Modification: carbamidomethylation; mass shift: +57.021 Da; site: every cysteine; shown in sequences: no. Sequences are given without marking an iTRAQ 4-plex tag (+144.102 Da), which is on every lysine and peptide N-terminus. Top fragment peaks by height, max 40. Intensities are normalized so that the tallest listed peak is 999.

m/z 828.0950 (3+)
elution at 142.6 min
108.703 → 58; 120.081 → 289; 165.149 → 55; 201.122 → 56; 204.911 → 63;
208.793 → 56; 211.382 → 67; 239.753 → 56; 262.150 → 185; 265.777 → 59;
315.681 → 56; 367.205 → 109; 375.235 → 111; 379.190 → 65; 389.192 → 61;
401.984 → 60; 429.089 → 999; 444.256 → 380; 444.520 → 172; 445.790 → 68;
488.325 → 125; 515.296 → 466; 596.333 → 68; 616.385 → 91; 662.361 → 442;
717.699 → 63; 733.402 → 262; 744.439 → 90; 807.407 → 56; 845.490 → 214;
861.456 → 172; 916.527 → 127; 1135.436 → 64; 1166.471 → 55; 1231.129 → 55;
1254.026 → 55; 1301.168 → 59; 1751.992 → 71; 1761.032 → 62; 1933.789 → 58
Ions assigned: y2 (262.150) | y3 (375.235) | y4 (488.325) | y5 (616.385) | y6 (744.439) | y7 (845.490) | y8 (916.527) | b3 (444.256) | b4 (515.296) | b5 (662.361) | b6 (733.402) | b7 (861.456) | immonium F (120.081)
Leading candidate: EVAAFAQFGSDLDAATQQLLSR
Conf.: 0.99
Modified residues: only the fixed ones | Mass error: +0.4 ppm | Cleavages seen: 12 of 21 | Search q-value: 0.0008 | Protein's organism: Homo sapiens | Observed mass: 2481.263 Da

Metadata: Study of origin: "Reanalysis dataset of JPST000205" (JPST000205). Sample: Homo sapiens. Quantitative proteomics comparing a metastatic clone of the colorectal cancer cell line HCT116 with its non-metastatic parent clone. Samples were iTRAQ 4-plex labelled (metastatic: 116/117. iTRAQ 4-plex labelled peptides from HCT116 clones, SCX fractionation, reversed-phase LC-MS/MS on LTQ Orbitrap Velos with HCD (and CID) fragmentation. The protease used was trypsin. Mass spectrometer: LTQ Orbitrap Velos.